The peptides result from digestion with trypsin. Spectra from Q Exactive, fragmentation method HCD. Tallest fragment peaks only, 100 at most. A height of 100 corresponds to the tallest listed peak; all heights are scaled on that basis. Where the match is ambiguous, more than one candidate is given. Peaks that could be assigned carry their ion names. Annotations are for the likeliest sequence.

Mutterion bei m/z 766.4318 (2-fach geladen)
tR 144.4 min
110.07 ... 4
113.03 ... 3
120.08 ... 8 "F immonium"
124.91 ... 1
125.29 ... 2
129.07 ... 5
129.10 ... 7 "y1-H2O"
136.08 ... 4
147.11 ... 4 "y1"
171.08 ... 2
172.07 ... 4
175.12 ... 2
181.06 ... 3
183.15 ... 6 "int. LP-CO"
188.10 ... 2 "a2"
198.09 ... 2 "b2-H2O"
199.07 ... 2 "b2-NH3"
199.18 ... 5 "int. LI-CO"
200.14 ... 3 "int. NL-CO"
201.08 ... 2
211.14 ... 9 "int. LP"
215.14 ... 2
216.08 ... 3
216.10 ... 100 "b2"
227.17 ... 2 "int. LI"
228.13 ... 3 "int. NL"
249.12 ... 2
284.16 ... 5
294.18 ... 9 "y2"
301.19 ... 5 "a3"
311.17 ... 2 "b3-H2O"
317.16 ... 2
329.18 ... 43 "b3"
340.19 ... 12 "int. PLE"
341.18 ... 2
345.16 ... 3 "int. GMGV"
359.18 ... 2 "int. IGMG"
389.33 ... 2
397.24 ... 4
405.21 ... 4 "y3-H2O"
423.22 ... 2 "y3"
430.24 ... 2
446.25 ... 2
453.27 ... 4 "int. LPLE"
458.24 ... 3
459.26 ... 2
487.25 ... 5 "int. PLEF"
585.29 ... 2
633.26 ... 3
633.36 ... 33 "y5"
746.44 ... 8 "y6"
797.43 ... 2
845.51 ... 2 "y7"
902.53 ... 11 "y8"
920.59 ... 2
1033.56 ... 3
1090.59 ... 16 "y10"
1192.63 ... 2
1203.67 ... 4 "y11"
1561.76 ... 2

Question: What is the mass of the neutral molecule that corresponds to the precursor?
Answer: First m/z − 1.00728, then × 2: 1530.849 Da.

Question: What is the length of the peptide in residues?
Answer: 14 amino acid residues.

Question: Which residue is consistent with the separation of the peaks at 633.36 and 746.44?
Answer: Gap: 113.08 | Match: leucine or isoleucine (L/I) | Residue mass: 113.08

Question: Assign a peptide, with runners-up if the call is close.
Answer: TNLIGMGVLPLEFK (firm)